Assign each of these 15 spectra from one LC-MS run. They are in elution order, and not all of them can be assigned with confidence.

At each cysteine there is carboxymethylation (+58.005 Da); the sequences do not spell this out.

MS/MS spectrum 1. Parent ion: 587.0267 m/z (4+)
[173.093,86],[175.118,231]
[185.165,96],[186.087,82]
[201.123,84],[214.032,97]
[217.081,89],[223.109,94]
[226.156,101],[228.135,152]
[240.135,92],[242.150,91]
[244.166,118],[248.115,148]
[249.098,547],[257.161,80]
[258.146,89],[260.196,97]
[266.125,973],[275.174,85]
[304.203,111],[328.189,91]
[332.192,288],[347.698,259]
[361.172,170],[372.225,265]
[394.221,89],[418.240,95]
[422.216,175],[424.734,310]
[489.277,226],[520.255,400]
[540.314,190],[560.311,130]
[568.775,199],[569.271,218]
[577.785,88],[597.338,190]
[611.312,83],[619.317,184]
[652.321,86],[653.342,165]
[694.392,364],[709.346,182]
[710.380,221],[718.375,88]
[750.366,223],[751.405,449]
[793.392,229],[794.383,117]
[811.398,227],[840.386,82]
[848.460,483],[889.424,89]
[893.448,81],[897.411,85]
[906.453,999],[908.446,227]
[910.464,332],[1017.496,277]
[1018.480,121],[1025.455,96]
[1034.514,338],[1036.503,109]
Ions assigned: 175.118 is y1+, 418.240 is y4+, 489.277 is y5+, 560.311 is y6+
Possible identities:
- HSDSGSDSKHDATALSSTAAATAR selected as M+1	about even, 60%

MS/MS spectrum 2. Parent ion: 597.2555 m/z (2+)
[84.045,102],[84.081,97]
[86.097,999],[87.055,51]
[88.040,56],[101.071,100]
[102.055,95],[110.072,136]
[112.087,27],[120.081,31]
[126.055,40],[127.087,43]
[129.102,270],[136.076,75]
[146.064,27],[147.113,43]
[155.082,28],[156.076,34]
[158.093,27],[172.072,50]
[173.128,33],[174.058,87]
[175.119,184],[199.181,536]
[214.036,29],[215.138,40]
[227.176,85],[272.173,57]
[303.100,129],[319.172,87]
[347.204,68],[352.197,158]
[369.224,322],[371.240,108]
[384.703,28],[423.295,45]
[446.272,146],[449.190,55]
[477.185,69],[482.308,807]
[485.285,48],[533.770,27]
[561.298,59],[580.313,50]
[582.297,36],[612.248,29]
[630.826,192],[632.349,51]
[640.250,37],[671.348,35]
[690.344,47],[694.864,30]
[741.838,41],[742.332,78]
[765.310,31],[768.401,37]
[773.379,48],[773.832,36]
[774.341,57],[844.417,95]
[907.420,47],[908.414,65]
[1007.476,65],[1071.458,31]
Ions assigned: 87.055 is a1+, 88.040 is imm D, 112.087 is imm R-NH3, 120.081 is imm F, 158.093 is y1-NH3+, 172.072 is b2+, 175.119 is y1+, 371.240 is y3+, 485.285 is y4+, 632.349 is y5+, 907.420 is y7+
Possible identities:
- NGDNCFNPVR	highly likely, 90%
Formula: C48H72N16O18S
Calculated mass: 1192.4931 Da
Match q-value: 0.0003
Protein: Ly-6/neurotoxin-like protein 1 (LYNX1, A0A8I3WF27)
Protein positions: 93-102
Stretches of unproven order: N1-G2, N4-C5, P8-V9

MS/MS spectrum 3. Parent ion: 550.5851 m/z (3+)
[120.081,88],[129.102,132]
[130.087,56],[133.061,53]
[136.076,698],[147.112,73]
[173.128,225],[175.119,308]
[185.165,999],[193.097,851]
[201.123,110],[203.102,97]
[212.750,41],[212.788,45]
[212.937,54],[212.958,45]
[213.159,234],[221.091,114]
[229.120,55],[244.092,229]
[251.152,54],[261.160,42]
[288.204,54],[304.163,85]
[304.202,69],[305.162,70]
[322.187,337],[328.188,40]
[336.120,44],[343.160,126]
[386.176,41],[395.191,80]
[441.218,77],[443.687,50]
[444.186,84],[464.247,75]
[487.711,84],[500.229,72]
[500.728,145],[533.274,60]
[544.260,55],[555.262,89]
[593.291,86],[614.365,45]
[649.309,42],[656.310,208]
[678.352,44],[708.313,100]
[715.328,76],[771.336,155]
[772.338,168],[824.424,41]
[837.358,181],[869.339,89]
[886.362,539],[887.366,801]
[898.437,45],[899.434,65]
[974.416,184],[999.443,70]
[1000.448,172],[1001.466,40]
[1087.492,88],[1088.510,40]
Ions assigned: 136.076 is imm Y, 175.119 is y1+, 193.097 is a2+, 221.091 is b2+, 336.120 is b3+, 343.160 is internal DQV, 464.247 is y4+, 487.711 is y8++, 544.260 is y9++, 593.291 is y5+, 649.309 is y11-NH3++, 708.313 is y6+, 715.328 is y12++, 837.358 is y7+, 974.416 is y8+, 1087.492 is y9+
Possible identities:
- GYDQVLHEDETTSR	almost certain, 99%
Formula: C68H104N20O28
Calculated mass: 1648.7329 Da
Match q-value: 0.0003
Protein: Guanine nucleotide-binding protein G(o) subunit alpha (GNAO1, U3FYF4)
Protein positions: 230-243
Stretches of unproven order: G1-Y2, Q4-V5, T11-S13

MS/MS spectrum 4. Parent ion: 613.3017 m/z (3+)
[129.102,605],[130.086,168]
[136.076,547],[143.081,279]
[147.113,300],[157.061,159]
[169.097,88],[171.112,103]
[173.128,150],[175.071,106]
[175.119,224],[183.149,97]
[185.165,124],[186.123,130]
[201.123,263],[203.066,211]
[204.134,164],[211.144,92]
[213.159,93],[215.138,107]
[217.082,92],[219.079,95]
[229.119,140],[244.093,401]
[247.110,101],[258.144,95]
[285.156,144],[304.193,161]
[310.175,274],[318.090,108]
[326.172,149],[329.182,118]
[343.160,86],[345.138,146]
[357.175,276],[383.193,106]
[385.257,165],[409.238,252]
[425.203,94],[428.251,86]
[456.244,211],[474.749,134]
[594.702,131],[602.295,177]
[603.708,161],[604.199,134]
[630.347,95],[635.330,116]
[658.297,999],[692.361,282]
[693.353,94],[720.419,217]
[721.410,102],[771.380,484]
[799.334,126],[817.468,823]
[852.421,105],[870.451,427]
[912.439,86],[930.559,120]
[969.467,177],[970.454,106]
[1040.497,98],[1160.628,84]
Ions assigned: 129.102 is y1-H2O+, 130.086 is y1-NH3+, 136.076 is imm Y, 147.113 is y1+, 211.144 is b2-NH3+, 310.175 is y2+, 425.203 is y3+, 602.295 is b5+, 635.330 is y5+, 692.361 is y6+, 912.439 is y8+, 969.467 is y9+, 1040.497 is y10+
Possible identities:
- VKQDMPPAGGYGPIDYK selected as M+2	highly likely, 85%
Formula: C83H126N20O25S
Calculated mass: 1834.8924 Da
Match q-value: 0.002
Protein: NADH dehydrogenase [ubiquinone] 1 alpha subcomplex subunit 13 (NDUFA13, H9KW92)
Protein positions: 6-22
Stretches of unproven order: V1-M5, G10-Y11, P13-I14

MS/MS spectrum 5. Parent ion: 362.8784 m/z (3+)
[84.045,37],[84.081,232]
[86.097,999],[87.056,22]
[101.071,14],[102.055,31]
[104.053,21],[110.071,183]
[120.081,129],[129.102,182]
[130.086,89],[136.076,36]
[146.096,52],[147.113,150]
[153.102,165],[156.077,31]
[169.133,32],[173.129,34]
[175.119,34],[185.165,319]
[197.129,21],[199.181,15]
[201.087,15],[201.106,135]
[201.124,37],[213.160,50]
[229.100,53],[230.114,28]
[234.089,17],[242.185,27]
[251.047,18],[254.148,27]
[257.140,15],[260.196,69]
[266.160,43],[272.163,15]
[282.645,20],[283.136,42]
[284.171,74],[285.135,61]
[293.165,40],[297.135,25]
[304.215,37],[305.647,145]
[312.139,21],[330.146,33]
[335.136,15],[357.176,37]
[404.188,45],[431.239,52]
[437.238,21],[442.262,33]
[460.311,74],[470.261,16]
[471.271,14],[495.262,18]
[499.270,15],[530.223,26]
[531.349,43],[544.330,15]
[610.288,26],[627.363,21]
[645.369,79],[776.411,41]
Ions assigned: 84.081 is imm K-NH3, 86.097 is imm L/I, 104.053 is imm M, 110.071 is imm H, 120.081 is imm F, 129.102 is y1-H2O+, 130.086 is y1-NH3+, 147.113 is y1+, 169.133 is internal VP-CO, 185.165 is a2+, 197.129 is internal VP, 201.106 is internal PM-CO, 213.160 is b2+, 229.100 is internal PM, 257.140 is internal FH-CO, 266.160 is y2-H2O+, 284.171 is y2+, 285.135 is internal FH, 312.139 is internal PMT-H2O, 330.146 is internal PMT, 431.239 is y3+, 437.238 is y7++, 470.261 is b8++, 499.270 is internal TIFH, 544.330 is y4+, 627.363 is y5-H2O+, 645.369 is y5+, 776.411 is y6+
Possible identities:
- LVPMTIFHK selected as M+1	almost certain, 99%
Formula: C52H84N12O11S
Calculated mass: 1084.6103 Da
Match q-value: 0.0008
Protein: Prolyl endopeptidase (PREPL, A0A8I3WFZ4)
Protein positions: 470-478
Stretches of unproven order: L1-V2

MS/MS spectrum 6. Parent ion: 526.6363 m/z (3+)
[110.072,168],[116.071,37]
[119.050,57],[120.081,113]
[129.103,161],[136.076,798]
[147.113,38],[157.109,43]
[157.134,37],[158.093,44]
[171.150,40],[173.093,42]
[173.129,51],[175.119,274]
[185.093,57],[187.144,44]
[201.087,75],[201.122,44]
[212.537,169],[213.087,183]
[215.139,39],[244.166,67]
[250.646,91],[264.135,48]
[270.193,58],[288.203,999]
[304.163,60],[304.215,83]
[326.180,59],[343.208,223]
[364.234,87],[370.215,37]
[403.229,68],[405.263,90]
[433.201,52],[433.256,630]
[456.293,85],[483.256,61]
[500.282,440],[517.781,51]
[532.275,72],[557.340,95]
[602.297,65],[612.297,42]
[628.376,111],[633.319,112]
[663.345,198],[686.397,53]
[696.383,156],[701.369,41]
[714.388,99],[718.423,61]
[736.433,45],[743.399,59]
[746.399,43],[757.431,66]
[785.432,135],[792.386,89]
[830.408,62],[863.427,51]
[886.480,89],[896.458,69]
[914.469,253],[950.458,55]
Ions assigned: 110.072 is imm H, 157.109 is y1-H2O+, 158.093 is y1-NH3+, 175.119 is y1+, 326.180 is y3-NH3+, 343.208 is y3+, 364.234 is b3+, 456.293 is y4+, 557.340 is y5+, 628.376 is y6+, 718.423 is b7-H2O+, 736.433 is b7+, 743.399 is y7+
Possible identities:
- LIHLSTAPDATLPAR selected as M+2	almost certain, 99%
Formula: C70H118N20O21
Calculated mass: 1574.8780 Da
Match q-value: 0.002
Protein: Adhesion G protein-coupled receptor B1 (ADGRB1, F7ILC2)
Protein positions: 1384-1398
Stretches of unproven order: L1-H3, L4-A7, P13-A14

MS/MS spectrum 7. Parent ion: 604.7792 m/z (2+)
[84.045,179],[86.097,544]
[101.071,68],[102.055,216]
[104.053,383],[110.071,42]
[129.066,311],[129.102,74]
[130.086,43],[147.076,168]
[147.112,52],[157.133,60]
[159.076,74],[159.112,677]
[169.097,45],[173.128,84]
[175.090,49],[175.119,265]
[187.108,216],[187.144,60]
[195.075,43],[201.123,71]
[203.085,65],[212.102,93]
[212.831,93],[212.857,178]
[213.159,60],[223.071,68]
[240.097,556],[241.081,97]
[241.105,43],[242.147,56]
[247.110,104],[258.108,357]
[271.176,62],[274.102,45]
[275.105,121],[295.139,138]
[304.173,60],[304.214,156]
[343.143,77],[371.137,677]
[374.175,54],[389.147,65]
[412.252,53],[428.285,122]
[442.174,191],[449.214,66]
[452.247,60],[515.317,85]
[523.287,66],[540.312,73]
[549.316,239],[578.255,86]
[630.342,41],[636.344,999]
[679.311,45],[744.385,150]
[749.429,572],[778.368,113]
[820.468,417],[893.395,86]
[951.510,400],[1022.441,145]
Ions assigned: 84.045 is imm E-H2O, 86.097 is imm L/I, 102.055 is imm E, 159.112 is a2+, 169.097 is b2-H2O+, 175.119 is y1+, 187.108 is b2+, 271.176 is y2-NH3+, 449.214 is y3+, 578.255 is y4+, 778.368 is y6+, 893.395 is y7+, 1022.441 is y8+
Possible identities:
- SVEDSLECLR	highly likely, 85%
Formula: C48H81N13O21S
Calculated mass: 1207.5391 Da
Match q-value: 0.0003
Stretches of unproven order: S1-V2, S5-L6, C8-L9

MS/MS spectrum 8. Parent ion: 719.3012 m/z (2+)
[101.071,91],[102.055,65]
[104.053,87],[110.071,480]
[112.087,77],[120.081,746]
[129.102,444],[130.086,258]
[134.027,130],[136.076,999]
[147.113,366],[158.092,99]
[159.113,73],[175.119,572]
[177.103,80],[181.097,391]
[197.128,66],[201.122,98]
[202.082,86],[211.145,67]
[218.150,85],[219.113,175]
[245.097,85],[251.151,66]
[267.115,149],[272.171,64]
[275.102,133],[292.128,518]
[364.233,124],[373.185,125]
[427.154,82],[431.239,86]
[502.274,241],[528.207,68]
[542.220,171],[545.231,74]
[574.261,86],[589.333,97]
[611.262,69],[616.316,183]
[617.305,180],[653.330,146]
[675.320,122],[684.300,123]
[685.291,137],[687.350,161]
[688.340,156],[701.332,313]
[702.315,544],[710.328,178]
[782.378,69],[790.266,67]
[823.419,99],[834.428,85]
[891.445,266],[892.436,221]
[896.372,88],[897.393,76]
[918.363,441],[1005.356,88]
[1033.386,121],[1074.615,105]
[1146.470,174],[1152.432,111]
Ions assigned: 101.071 is imm Q, 120.081 is imm F, 129.102 is y1-H2O+, 130.086 is y1-NH3+, 136.076 is imm Y, 147.113 is y1+, 201.122 is y2-NH3+, 218.150 is y2+, 275.102 is b2-NH3+, 292.128 is b2+, 684.300 is y6+, 918.363 is y8+, 1033.386 is y9+, 1146.470 is y10+
Possible identities:
- YQIDPDACFSAK with a sodium ion in place of a proton (+21.982 Da) (unlocalised)	highly likely, 90%

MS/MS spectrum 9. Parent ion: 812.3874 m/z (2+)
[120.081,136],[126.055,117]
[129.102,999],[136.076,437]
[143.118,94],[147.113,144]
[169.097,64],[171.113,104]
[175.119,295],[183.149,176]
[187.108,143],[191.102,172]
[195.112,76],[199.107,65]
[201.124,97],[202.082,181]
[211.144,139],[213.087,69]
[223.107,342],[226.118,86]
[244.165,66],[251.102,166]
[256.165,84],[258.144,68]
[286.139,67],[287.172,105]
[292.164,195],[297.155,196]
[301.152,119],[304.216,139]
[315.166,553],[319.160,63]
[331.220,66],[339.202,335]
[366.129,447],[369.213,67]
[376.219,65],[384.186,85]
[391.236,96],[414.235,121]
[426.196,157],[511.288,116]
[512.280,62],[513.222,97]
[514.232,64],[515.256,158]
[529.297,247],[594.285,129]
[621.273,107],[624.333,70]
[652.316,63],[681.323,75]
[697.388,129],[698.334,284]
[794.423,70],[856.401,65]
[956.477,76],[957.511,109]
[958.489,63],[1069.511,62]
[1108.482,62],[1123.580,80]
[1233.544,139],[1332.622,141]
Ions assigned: 120.081 is imm F, 129.102 is y1-H2O+, 136.076 is imm Y, 147.113 is y1+, 258.144 is y2-NH3+, 292.164 is b2+, 369.213 is y6++, 376.219 is y3+, 391.236 is b3+, 624.333 is y5+, 957.511 is y8+, 1233.544 is y10+, 1332.622 is y11+
Possible identities:
- YKVCN[+0.9840]YGLTFTQK	more likely than not, 75%

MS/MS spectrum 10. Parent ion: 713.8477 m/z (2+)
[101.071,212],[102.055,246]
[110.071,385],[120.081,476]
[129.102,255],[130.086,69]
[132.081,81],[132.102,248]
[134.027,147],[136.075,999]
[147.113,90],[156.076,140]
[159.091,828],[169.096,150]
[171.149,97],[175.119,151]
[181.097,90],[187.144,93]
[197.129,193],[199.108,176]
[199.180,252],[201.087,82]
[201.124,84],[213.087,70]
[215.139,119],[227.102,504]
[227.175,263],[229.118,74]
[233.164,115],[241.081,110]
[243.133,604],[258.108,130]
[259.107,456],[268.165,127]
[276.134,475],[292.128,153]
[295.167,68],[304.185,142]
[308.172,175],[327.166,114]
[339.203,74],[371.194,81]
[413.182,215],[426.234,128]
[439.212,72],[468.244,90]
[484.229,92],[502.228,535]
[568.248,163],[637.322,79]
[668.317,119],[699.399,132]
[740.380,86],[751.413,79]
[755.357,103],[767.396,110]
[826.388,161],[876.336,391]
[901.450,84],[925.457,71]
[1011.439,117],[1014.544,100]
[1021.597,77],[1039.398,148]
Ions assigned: 102.055 is imm E, 159.091 is imm W, 276.134 is y2+, 327.166 is b4+, 426.234 is b5+, 502.228 is y4+, 755.357 is b8+, 826.388 is b9+, 925.457 is b10+
Possible identities:
- ASPAVAEEAVPEWA	highly likely, 85%
Formula: C64H95N15O22
Calculated mass: 1425.6776 Da
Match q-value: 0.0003
Protein: Synaptopodin (SYNPO, A0A8I3X673)
Protein positions: 861-874
Stretches of unproven order: A1-A4, A6-E8, P11-E12, W13-A14

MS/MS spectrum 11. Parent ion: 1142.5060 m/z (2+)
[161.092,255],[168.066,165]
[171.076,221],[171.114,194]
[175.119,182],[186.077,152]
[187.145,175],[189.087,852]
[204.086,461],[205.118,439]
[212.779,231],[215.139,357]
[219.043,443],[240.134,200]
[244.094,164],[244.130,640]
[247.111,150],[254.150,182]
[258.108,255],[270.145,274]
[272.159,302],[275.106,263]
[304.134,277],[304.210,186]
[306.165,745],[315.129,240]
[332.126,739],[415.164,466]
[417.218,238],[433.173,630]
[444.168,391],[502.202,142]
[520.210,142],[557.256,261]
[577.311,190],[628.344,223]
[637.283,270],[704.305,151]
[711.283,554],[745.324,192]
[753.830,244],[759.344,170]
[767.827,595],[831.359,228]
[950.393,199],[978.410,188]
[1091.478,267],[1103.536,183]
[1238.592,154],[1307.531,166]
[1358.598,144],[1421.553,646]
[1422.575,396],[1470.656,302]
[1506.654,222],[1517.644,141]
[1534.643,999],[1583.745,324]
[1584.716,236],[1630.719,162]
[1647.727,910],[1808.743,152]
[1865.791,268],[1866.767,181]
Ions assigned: 205.118 is y2+, 254.150 is internal GIT-H2O, 272.159 is internal GIT, 306.165 is y3+, 315.129 is b3+, 332.126 is internal ICG, 433.173 is internal CGIT, 444.168 is b4+, 557.256 is b5+, 637.283 is y6+, 711.283 is b12++, 767.827 is b13++, 950.393 is b8-H2O+, 1307.531 is b11+, 1421.553 is b12+, 1506.654 is a13+, 1534.643 is b13+, 1630.719 is b14-NH3+, 1647.727 is b14+, 1808.743 is b15+
Possible identities:
- ADQELM[+15.9949]TYSHDNIICGITSV	almost certain, 99%
Formula: C95H150N24O37S2
Calculated mass: 2283.0035 Da
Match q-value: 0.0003
Protein: Guanine nucleotide-binding protein G(I)/G(S)/G(T) subunit beta-1 (Gnb1, P62874)
Protein positions: 257-276
Stretches of unproven order: A1-Q3, M6-D11, G16-I17, S19-V20

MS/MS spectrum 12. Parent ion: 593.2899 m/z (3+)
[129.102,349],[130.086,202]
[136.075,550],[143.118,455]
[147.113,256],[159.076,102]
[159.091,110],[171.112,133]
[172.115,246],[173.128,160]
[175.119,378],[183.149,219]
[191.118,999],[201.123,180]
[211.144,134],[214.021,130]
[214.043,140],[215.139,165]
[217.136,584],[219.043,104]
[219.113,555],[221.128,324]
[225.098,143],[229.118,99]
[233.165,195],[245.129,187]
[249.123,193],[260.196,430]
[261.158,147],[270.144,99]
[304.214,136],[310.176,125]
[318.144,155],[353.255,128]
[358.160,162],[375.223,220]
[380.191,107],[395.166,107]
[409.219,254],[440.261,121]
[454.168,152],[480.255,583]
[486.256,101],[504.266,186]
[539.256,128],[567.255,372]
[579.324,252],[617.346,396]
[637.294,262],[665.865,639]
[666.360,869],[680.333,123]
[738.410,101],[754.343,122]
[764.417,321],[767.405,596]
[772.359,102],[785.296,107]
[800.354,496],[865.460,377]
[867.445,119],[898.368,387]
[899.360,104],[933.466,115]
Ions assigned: 175.119 is y1+, 225.098 is b2+, 409.219 is y3+, 454.168 is b4+, 480.255 is y4+, 539.256 is a5+, 567.255 is b5+, 579.324 is y5+, 666.360 is y6+, 680.333 is b6+, 767.405 is y7+, 898.368 is b8+
Possible identities:
- SHDNIICGITSVAFSR	almost certain, 99%
Formula: C75H120N22O26S
Calculated mass: 1776.8465 Da
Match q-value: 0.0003
Stretches of unproven order: S1-H2, D3-N4, C7-G8, F14-S15

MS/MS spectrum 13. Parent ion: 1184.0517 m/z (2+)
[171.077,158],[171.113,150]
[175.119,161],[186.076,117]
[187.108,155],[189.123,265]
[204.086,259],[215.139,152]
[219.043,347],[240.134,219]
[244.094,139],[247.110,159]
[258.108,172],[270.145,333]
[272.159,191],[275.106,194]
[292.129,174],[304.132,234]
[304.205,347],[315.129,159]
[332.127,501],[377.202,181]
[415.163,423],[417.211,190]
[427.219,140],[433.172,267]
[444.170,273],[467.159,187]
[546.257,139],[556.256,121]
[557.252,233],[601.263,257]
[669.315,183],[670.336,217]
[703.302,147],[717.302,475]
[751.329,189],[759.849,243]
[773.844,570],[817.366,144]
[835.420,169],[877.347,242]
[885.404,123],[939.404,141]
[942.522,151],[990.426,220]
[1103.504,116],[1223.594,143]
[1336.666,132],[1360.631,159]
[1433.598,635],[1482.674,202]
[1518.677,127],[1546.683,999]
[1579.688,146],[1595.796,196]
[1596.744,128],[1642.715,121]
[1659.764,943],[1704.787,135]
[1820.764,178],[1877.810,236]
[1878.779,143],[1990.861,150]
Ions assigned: 171.113 is y2-H2O+, 189.123 is y2+, 272.159 is internal GIT, 315.129 is b3+, 332.127 is internal ICG, 377.202 is y4+, 433.172 is internal CGIT, 444.170 is b4+, 557.252 is b5+, 670.336 is b6+, 717.302 is b12++, 773.844 is b13++, 939.404 is b16++, 1433.598 is b12+, 1482.674 is b13-CH4SO+, 1518.677 is a13+, 1546.683 is b13+, 1659.764 is b14+, 1820.764 is b15+, 1877.810 is b16+
Possible identities:
- ADQELLM[+15.9949]YSHDNIICGITSVA	almost certain, 99%
Formula: C100H159N25O37S2
Calculated mass: 2366.0770 Da
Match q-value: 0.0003
Stretches of unproven order: A1-Q3, M7-N12, T18-S19, V20-A21

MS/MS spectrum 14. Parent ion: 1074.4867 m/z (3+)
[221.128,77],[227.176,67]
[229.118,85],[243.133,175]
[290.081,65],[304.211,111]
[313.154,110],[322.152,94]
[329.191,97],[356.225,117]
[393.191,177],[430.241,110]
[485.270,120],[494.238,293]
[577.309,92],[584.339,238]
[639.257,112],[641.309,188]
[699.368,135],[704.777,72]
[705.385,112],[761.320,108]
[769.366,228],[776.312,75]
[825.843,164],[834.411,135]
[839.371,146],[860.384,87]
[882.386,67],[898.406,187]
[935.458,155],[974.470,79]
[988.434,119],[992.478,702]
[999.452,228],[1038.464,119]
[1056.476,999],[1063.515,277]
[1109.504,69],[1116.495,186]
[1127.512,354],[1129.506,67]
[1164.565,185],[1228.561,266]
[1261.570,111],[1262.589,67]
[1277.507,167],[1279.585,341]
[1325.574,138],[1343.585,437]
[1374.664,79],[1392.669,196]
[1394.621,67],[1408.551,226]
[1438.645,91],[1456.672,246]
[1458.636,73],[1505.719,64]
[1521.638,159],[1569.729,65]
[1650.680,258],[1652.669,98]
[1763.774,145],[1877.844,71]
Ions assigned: 227.176 is internal IL, 229.118 is internal VE, 243.133 is internal LE, 290.081 is internal CQ, 322.152 is y2+, 329.191 is y3-CH4SO+, 356.225 is b3+, 393.191 is y3+, 430.241 is y4-CH4SO+, 485.270 is b4+, 494.238 is y4+, 577.309 is y5-CH4SO+, 584.339 is b5+, 639.257 is b10++, 641.309 is y5+, 699.368 is b6+, 704.777 is b11++, 761.320 is b12++, 769.366 is y6+, 825.843 is b13++, 834.411 is y7-CH4SO+, 860.384 is b7+, 882.386 is b14++, 898.406 is y7+, 935.458 is y8-CH4SO+, 988.434 is b8+, 992.478 is y9-CH4SO+, 999.452 is y8+, 1038.464 is y9-H2O+, 1056.476 is y9+, 1063.515 is y10-CH4SO+, 1109.504 is y10-H2O+, 1116.495 is b9+, 1127.512 is y10+, 1164.565 is y11-CH4SO+, 1228.561 is y11+, 1277.507 is b10+, 1279.585 is y12-CH4SO+, 1325.574 is y12-H2O+, 1343.585 is y12+, 1392.669 is y13-CH4SO+, 1408.551 is b11+, 1438.645 is y13-H2O+, 1456.672 is y13+, 1521.638 is b12+, 1650.680 is b13+, 1763.774 is b14+
Possible identities:
- KQVEVDCQQCMLEILDTAGTEQFTAM[+15.9949]R selected as M+2	almost certain, 99%
Formula: C132H215N35O50S4
Calculated mass: 3218.4240 Da
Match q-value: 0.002
Stretches of unproven order: K1-V3, M26-R27

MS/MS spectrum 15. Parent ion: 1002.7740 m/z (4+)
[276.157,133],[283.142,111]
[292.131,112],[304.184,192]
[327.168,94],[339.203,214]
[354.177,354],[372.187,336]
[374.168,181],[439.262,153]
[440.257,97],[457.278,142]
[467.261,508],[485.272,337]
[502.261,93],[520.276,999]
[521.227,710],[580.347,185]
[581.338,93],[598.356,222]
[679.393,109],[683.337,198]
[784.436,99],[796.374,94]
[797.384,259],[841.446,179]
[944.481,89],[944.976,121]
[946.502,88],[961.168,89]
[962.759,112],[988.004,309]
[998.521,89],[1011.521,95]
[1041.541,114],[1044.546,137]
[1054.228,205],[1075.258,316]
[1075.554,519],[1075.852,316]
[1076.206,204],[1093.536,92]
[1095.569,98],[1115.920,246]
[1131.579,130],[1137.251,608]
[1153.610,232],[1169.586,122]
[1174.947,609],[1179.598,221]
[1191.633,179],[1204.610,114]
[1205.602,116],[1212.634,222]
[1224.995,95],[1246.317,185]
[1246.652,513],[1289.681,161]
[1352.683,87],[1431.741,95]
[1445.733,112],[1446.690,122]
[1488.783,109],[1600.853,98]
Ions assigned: 276.157 is y2+, 354.177 is b4-H2O+, 372.187 is b4+, 374.168 is internal PFE, 457.278 is a5+, 467.261 is b5-H2O+, 485.272 is b5+, 502.261 is y4-H2O+, 520.276 is y4+, 580.347 is b6-H2O+, 581.338 is b6-NH3+, 598.356 is b6+, 683.337 is y5+, 784.436 is b7+, 797.384 is y6+, 944.481 is y15++, 944.976 is y15++ isotope, 988.004 is y16++, 998.521 is y25+++, 1011.521 is y8+, 1041.541 is y26+++, 1044.546 is y17++, 1137.251 is y28+++, 1174.947 is y29+++, 1179.598 is y10+, 1212.634 is y30+++, 1246.317 is y31+++, 1246.652 is y31+++ isotope, 1431.741 is y24-H2O++, 1488.783 is y25-NH3++
Possible identities:
- AAQTLLWTELFRGLAM[+15.9949]TLSYLFREPATINYPFEK selected as M+1	almost certain, 99%
Formula: C188H284N44O51S
Calculated mass: 4006.0703 Da
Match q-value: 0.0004
Protein: NADH dehydrogenase [ubiquinone] iron-sulfur protein 8, mitochondrial (NDUFS8, U3D127)
Protein positions: 55-88
Stretches of unproven order: A1-Q3, L10-T17, Y20-E24, P25-A26, T27-I28, P31-F32, E33-K34

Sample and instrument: The study's record names Callithrix jacchus and Mus musculus. Sample conditions: health: normal; time: adult; extract: postsynaptic density fraction. enzyme=trypsin. Acquisition: HCD on Q Exactive HF-X.